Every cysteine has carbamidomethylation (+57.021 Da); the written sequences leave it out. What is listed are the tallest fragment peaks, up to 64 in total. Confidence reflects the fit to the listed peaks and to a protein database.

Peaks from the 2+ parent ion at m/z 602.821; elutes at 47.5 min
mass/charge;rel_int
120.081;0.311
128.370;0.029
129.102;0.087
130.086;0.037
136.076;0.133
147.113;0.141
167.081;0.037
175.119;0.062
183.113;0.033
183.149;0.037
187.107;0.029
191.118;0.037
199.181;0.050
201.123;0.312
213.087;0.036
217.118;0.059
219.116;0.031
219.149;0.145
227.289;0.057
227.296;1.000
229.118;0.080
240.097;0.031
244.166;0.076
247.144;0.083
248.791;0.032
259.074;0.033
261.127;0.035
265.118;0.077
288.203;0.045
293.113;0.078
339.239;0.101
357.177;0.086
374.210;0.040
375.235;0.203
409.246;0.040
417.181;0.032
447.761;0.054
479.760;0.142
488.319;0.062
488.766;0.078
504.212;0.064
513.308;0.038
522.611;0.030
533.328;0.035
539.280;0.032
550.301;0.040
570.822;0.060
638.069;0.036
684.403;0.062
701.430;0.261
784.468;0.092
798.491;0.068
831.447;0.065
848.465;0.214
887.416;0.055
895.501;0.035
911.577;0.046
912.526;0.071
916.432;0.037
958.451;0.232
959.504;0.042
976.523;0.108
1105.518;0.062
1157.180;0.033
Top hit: DLQM[Oxidation]VNISLR (confidence 99%)
Formula: C50H89N15O17S; Monoisotopic mass: 1203.6282 Da; Explained intensity: 35%; Cleavages seen: 7 of 9; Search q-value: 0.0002
Interpreted peaks:
175.119	y1
201.123	a2
229.118	b2
288.203	y2
357.177	b3
375.235	y3
479.760	y8-H2O++
488.319	y4
488.766	y8++
504.212	b4
539.280	b5-CH4SO
570.822	prec-CH4SO++
684.403	y6-NH3
701.430	y6
784.468	y7-CH4SO
848.465	y7
912.526	y8-CH4SO
959.504	y8-NH3
976.523	y8

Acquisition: The origin of the sample is Homo sapiens. Tissue was pulverised and extracted in RIPA buffer. EVs were isolated by collagenase digestion, size exclusion chromatography and density gradient ultracentrifugation. Digestion used the PreOmics iST kit (Lys-C/trypsin). Label-free LC-MS/MS was run on an Orbitrap Exploris 480. Proteins were subjected to digestion with trypsin. The spectra come from Orbitrap Exploris 480, and fragmentation was by HCD.